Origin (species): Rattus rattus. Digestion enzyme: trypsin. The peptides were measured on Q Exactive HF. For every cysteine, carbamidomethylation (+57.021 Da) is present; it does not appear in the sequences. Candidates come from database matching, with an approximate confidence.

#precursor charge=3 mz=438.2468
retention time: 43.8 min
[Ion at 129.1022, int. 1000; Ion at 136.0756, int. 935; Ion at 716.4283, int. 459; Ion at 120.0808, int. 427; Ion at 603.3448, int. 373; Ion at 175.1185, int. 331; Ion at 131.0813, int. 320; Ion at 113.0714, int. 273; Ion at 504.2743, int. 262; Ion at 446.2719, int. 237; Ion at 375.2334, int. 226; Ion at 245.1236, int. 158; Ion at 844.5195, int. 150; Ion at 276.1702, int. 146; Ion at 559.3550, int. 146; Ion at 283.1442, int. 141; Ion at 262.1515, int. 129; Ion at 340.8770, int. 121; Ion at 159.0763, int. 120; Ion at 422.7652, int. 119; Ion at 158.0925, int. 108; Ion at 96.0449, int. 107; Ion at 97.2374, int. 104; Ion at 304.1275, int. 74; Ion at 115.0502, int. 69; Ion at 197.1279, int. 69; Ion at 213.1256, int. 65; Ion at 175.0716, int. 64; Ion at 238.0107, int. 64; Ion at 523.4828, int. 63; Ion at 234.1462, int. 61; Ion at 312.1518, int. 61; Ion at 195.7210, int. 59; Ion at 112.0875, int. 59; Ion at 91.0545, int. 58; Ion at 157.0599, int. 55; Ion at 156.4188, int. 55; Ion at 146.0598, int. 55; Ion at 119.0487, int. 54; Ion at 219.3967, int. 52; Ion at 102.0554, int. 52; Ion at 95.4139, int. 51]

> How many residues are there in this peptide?
11 residues in total.

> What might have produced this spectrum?
GTYFKLVEISR
Certainty: 0.99
Close rivals: n/a

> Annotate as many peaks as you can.
Imm-E (102.0554) | Imm-R-NH3 (112.0875) | Imm-F (120.0808) | a(2) (131.0813) | Imm-Y (136.0756) | y(1)-NH3 (158.0925) | b(2) (159.0763) | y(1) (175.1185) | y(2)-NH3 (245.1236) | y(2) (262.1515) | int FK (276.1702) | b(3)-H2O (304.1275) | y(3) (375.2334) | y(7) 2+ (422.7652) | y(4) (504.2743) | y(5) (603.3448) | y(6) (716.4283) | y(7) (844.5195)

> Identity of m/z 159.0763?
The ion b(2) accounts for m/z 159.0763: the first 2 residues (GT), charge 1+.